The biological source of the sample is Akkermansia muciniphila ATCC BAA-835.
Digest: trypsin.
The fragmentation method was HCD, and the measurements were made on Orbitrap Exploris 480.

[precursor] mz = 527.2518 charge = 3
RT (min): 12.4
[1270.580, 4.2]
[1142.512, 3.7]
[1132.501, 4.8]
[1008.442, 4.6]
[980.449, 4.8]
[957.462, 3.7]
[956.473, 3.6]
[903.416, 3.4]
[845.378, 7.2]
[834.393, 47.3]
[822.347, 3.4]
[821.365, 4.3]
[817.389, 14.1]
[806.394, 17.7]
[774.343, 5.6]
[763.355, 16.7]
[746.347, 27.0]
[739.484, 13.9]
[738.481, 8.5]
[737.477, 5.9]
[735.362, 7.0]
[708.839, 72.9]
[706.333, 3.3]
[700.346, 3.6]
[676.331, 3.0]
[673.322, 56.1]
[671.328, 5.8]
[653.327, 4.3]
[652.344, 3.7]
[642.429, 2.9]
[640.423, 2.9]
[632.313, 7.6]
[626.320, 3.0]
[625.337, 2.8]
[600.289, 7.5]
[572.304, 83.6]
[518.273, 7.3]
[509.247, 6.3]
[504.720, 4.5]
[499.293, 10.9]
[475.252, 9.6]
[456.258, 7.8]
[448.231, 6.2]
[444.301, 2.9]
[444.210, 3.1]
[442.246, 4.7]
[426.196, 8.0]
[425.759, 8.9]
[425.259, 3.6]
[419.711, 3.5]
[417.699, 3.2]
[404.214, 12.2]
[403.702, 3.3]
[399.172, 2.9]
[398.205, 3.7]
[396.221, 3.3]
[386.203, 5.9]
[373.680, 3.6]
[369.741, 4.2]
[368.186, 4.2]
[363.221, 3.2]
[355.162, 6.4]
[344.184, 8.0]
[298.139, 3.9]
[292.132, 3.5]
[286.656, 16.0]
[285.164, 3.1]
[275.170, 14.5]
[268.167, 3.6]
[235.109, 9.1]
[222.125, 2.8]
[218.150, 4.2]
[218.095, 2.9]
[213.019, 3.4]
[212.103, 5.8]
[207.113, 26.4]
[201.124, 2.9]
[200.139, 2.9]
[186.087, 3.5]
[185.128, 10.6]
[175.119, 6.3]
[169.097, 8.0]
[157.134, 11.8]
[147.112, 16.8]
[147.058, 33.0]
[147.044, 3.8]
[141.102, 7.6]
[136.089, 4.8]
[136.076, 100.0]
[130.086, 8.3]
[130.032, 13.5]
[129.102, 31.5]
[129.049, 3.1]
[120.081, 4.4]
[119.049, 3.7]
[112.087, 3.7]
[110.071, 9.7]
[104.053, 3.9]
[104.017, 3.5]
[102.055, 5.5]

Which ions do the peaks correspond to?
102.055 = imm. E | 104.053 = imm. M | 112.087 = imm. R-17 | 129.102 = y1-18 | 130.086 = y1-17 | 136.076 = imm. Y | 141.102 = internal-PA-28 | 147.112 = y1 | 169.097 = internal-PA | 200.139 = y2-18 | 201.124 = y2-17 | 207.113 = a2 | 218.150 = y2 | 235.109 = b2 | 275.170 = y3 | 286.656 = y6^2 | 292.132 = b3 | 298.139 = internal-PAE | 355.162 = internal-PAEG | 373.680 = y7^2 | 386.203 = y4-18 | 404.214 = y4 | 417.699 = b8^2 | 426.196 = internal-PAEGA | 448.231 = b4 | 475.252 = y5 | 504.720 = b9^2 | 572.304 = y6 | 632.313 = b6 | 673.322 = y13^2 | 708.839 = y14^2 | 735.362 = a7 | 746.347 = y7 | 763.355 = b7 | 806.394 = a8 | 817.389 = y8 | 834.393 = b8 | 980.449 = a9 | 1008.442 = b9 | 1132.501 = y11

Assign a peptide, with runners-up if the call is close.
- YAGRPSMAC[Propionamide]PAEGAK	0.90